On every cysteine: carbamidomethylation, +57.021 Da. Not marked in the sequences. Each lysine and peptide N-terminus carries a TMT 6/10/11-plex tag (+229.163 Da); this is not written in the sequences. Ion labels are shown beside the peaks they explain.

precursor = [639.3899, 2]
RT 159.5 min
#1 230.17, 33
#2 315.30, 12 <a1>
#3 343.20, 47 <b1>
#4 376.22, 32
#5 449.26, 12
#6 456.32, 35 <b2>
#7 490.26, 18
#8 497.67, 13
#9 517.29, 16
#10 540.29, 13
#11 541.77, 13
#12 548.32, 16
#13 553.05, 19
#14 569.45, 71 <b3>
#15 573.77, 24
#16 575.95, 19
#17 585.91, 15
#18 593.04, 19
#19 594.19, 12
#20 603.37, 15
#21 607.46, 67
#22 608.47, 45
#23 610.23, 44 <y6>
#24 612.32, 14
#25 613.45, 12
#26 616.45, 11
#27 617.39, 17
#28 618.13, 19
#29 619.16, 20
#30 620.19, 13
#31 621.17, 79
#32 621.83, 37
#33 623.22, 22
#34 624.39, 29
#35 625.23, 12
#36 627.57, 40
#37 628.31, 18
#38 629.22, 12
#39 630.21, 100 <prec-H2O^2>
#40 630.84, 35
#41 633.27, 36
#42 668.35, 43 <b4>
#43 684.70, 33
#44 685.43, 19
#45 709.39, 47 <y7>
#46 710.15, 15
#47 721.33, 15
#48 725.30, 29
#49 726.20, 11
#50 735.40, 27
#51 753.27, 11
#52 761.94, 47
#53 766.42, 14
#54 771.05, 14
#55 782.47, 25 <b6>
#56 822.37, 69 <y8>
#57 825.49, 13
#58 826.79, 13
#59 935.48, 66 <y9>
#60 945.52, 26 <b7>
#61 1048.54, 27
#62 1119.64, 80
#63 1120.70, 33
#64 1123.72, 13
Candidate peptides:
1) LILVGGYGTR (almost certain, 99%)
Elemental formula: C56[13C]4H101N14[15N]O15
Calculated monoisotopic mass: 1276.7706 Da
Share of listed intensity explained: 32%
Bond coverage: 6 of 9
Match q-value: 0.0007
Protein match: Mannose-1-phosphate guanylyltransferase catalytic subunit beta (Gmppb, A6I329)
Protein's organism: Rattus norvegicus
Neutral mass: 1276.765 Da
Cleavage: one end was not made by the enzyme
Residues the ladder does not order: G8-R10

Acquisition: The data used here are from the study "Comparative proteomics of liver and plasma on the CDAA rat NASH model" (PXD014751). In terms of species, the sample is from Rattus norvegicus. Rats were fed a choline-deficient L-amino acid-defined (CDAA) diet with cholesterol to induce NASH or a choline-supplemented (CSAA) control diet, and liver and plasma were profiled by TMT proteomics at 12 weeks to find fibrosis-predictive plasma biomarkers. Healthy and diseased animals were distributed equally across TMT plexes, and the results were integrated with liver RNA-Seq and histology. The sample: strain: Han Wistar (RjHan:WI); time: 12 weeks on diet; diet: CDAA and CSAA animals mixed in one TMT plex. Cleavage enzyme: trypsin. Peptides were fragmented with CID and the spectra were recorded on Orbitrap Fusion Lumos. Fragment masses are of low resolution, good to about 0.5 m/z.